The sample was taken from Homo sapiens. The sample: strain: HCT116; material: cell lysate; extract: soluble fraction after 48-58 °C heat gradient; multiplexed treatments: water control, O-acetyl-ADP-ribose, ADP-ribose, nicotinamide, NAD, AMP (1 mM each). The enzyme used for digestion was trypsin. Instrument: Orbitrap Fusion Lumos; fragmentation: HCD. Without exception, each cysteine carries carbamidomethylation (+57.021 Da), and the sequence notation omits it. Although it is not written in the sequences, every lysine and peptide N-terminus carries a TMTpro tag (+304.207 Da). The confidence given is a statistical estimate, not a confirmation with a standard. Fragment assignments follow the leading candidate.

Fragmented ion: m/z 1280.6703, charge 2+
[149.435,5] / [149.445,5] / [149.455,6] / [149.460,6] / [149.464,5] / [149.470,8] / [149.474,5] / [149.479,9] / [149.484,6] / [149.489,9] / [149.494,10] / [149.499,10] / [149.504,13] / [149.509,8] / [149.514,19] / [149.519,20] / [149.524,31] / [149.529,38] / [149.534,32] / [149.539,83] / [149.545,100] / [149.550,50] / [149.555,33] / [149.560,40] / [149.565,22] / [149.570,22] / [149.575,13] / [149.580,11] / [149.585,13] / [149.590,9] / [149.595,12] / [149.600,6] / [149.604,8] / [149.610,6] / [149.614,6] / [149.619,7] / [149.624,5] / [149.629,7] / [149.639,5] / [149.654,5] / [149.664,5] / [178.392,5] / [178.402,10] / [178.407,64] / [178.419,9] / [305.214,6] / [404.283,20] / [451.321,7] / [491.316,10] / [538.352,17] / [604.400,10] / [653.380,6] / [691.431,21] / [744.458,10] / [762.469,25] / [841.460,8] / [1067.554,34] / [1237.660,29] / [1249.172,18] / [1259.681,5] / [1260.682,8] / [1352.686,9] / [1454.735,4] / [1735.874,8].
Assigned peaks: y1 +K = 451.32, y2 +S = 538.35, y3 +D = 653.38, y5 +ST = 841.46, y7 +PE = 1067.55, y9 +GL = 1237.66, y10 +N[+0.9840] = 1352.69, b1 +V = 404.28, b2 +S = 491.32, b3 +L = 604.40, b4 +S = 691.43, b5 +A = 762.47, b5-H2O = 744.46, b10-CH4SO = 1259.68, whole tag = 305.21
Rank 1: VSLSAPM[+15.9949]TTN[+0.9840]GLPESTDSK (confidence 0.98)
Modified residues: oxidation on M7 and deamidation on N10; Monoisotopic mass: 2559.3235 Da; Mass error: +1.0 ppm; Backbone bonds with an ion: 12 of 18; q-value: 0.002; From protein: Serine/threonine-protein phosphatase 4 regulatory subunit 2 (PPP4R2, Q9NY27); Neutral mass: 2559.326 Da; Residues the ladder does not order: P6-T9, G11-L12, P13-E14, S15-T16